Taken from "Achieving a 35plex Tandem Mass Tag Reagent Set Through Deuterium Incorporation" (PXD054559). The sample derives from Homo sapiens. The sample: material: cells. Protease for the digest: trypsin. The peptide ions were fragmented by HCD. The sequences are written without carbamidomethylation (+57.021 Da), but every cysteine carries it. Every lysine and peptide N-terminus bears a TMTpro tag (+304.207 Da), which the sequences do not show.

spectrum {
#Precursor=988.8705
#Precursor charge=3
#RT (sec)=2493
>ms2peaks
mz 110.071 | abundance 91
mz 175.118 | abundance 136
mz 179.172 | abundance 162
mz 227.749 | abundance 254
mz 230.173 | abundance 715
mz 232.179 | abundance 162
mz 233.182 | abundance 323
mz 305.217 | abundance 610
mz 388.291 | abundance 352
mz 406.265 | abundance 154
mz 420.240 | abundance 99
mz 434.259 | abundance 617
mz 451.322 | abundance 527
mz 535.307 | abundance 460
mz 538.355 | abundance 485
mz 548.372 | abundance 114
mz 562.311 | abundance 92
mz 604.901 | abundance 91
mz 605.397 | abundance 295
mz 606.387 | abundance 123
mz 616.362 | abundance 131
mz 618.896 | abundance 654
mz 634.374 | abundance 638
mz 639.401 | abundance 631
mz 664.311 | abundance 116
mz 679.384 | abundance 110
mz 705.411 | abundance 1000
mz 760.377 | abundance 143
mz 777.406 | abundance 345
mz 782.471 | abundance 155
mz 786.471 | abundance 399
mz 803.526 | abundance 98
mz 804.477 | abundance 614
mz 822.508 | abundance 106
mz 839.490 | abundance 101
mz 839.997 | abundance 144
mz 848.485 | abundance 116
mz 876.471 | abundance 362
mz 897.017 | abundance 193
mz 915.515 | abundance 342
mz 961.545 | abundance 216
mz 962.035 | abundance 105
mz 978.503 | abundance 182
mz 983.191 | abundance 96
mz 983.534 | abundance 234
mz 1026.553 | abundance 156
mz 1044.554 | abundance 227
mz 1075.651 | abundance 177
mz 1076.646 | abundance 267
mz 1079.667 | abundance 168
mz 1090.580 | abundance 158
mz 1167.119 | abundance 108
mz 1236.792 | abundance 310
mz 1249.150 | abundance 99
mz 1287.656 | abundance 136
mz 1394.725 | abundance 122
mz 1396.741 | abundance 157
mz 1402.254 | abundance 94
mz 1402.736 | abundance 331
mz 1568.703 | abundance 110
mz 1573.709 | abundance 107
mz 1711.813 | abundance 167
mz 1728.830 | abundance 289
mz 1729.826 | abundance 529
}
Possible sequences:
1. ETVAVKPTENNEEEFTSK | 0.99
Matched intensity: 56% | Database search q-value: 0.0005 | Protein match: Eukaryotic translation initiation factor 5B (EIF5B, O60841) | Residues: 77-94 | Species: Homo sapiens | Precursor neutral mass: 2963.590 Da | Residues whose order the peaks leave open: P7-E9, N11-E12
Fragment assignments: 451.322 (y1), 538.355 (y2), 639.401 (y3), 786.471 (y4), 915.515 (y5), 1044.554 (y6), 1728.830 (y12), 434.259 (b1), 535.307 (b2), 634.374 (b3), 705.411 (b4), 804.477 (b5), 1236.792 (b6), 618.896 (b6++), 782.471 (b9++), 839.490 (b10++), 1026.553 (y6-H2O), 1711.813 (y12-NH3), 616.362 (b3-H2O), 406.265 (a1), 983.191 (precursor-NH3+++), 305.217 (intact tag), 839.997 (b10++ isotope), 1729.826 (y12 isotope)